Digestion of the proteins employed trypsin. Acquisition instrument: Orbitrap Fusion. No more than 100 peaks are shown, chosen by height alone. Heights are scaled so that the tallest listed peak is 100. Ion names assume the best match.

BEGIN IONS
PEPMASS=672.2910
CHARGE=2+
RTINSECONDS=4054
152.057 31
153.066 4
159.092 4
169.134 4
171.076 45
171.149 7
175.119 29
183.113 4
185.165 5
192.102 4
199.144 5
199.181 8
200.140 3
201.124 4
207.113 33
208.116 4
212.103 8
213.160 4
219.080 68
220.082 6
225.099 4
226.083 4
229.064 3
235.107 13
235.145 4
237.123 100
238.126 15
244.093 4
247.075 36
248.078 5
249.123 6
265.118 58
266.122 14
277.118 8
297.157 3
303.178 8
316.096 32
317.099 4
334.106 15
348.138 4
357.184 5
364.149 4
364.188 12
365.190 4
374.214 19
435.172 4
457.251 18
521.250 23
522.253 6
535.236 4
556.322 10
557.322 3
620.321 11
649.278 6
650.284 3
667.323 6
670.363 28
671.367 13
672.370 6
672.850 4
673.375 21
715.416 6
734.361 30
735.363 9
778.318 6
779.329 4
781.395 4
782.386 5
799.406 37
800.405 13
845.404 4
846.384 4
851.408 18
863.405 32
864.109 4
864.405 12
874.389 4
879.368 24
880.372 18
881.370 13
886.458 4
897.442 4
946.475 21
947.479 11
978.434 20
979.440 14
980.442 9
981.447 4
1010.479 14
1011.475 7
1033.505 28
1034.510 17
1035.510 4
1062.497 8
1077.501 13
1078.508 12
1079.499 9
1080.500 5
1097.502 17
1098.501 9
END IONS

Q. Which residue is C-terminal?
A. The residue is arginine (R).

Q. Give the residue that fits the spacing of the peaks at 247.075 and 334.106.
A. Taking the difference yields 87.031, in agreement with serine (S), residue mass 87.032.

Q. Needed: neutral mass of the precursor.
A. 1342.567 Da, obtained as 2 × (m/z − 1.00728).

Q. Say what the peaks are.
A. y1 (175.12); y2 (303.18); y3 (374.21); y4 (521.25); y5 (620.32); y6 (734.36); y7 (863.41); y8 (1010.48); y9 (1097.50); b2 (247.08); b3 (334.11); y3-NH3 (357.18); y4-CH4SO (457.25); y5-CH4SO (556.32); y6-CH4SO (670.36); y7-CH4SO (799.41); y7-NH3 (846.38); y8-CH4SO (946.48); y9-CH4SO (1033.51); b2-H2O (229.06); b3-H2O (316.10); a2 (219.08); int(SFE) (364.15); a2 iso1 (220.08); b2 iso1 (248.08); b3-H2O iso1 (317.10); y4 iso1 (522.25); y5-CH4SO iso1 (557.32); y6-CH4SO iso1 (671.37); y6-CH4SO iso2 (672.37); y6 iso1 (735.36); y7-CH4SO iso1 (800.41); y7 iso1 (864.41); y8-CH4SO iso1 (947.48); y8 iso1 (1011.48); y9-CH4SO iso1 (1034.51); y9-CH4SO iso2 (1035.51); y9 iso1 (1098.50)

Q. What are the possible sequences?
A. DMSFENVM(ox)AQR
Conf.: almost certain, 99%
Lower-ranked matches: none

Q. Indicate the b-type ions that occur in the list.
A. b2 and b3.

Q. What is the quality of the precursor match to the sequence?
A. Since the calculated m/z is 672.2896, the error works out to +2.1 ppm.